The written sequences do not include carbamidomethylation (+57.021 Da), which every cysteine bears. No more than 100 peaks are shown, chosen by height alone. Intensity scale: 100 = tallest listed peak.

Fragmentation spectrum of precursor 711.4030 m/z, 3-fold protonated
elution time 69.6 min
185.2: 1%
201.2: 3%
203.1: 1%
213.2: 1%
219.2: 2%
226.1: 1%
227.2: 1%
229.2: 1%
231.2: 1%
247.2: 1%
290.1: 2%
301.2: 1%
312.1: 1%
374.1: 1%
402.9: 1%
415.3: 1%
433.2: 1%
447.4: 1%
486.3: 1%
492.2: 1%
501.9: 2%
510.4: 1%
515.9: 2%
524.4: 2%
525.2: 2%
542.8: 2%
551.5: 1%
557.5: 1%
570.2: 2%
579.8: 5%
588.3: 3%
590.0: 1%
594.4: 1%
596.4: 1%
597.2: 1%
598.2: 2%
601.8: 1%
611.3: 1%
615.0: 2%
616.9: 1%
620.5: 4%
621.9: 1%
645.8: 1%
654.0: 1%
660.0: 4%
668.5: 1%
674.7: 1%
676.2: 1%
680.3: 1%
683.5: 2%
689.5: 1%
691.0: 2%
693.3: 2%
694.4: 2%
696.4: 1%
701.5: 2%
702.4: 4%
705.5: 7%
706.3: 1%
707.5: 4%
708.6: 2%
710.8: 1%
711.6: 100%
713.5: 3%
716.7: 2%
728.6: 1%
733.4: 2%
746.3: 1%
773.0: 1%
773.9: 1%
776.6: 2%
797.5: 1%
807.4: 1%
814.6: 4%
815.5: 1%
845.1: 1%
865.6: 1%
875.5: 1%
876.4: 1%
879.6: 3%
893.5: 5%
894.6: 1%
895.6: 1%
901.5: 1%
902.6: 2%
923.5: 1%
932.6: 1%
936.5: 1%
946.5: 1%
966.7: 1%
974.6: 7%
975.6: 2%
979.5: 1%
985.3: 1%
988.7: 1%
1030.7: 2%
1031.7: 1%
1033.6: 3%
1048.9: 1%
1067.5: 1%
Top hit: RQLPVLWHQCLLTLAQR
Confidence: near certain
Mods: only the fixed ones; Molecular formula: C96H158N30O23S; Theoretical neutral mass: 2131.1837 Da; Mass error: +1.6 ppm; Matched intensity: 24%; Protein's organism: Mus musculus; Order taken from the database: Q2-V5, T13-R17
Assignments:
m/z 447.4: b7^2+
m/z 579.8: b9^2+
m/z 588.3: y5
m/z 594.4: b5
m/z 620.5: y10^2+
m/z 660.0: b10^2+
m/z 701.5: y6
m/z 705.5: precursor-18^3+
m/z 707.5: b6
m/z 708.6: b6 13C
m/z 713.5: y11^2+
m/z 716.7: b11^2+
m/z 773.0: b12^2+
m/z 814.6: y7
m/z 815.5: y7 13C
m/z 865.6: a7
m/z 893.5: b7
m/z 894.6: b7 13C
m/z 974.6: y8
m/z 975.6: y8 13C
m/z 988.7: y16^2+
m/z 1030.7: b8
m/z 1031.7: b8 13C

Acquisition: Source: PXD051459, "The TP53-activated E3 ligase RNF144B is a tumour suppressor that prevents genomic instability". The analysed material came from Mus musculus. Conditions of this sample: material: oncogene-expressing (E1A, HRas G12V) mouse embryonic fibroblasts; genotype: Rnf144b knockdown (shRNA); medium: DMEM with 10% FBS. Proteolysis was carried out with trypsin. Fragmentation was carried out by HCD, with Orbitrap Eclipse as the instrument. The fragment scans are low resolution (about ±0.5 m/z).